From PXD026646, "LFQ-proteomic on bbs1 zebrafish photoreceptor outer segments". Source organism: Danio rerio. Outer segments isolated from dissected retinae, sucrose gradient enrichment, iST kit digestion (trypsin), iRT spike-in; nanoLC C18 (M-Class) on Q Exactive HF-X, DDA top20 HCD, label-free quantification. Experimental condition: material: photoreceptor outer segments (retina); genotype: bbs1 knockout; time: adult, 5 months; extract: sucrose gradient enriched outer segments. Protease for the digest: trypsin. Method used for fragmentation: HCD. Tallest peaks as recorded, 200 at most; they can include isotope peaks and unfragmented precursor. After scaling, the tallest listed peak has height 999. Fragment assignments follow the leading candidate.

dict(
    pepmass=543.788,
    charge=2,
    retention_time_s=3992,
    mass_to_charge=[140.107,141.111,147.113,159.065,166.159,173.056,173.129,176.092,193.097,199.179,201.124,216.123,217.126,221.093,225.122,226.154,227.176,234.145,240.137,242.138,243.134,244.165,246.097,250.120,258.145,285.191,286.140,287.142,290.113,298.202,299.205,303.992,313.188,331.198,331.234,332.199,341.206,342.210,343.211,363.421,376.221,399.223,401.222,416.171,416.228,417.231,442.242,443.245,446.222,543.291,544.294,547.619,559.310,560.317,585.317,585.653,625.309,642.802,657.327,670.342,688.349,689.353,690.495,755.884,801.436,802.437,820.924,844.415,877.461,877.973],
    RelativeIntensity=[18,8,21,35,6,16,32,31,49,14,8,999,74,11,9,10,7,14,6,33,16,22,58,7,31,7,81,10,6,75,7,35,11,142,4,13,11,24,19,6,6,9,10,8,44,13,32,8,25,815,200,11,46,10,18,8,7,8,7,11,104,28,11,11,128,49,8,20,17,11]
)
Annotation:
147.113	y1
173.056	b2
234.145	y2
258.145	a3
286.140	b3
287.142	b3 isotope
313.188	y3-H2O
331.198	y3
332.199	y3 isotope
399.223	b4
401.222	y7++
446.222	y4
559.310	y5
560.317	y5 isotope
670.342	y6-H2O
688.349	y6
689.353	y6 isotope
801.436	y7
802.437	y7 isotope
Sequences that fit:
1) DGLLELDPSK 0.99
Molecular formula: C47H79N11O18; Monoisotopic mass: 1085.5605 Da; Share of listed intensity explained: 21%; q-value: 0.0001; From protein: Cyclic nucleotide-gated channel subunit alpha 1a (cnga1a, B8JHY6); Location: 580-589; Taxon: Danio rerio; Neutral mass: 1085.561 Da; Residues the ladder does not order: D1-G2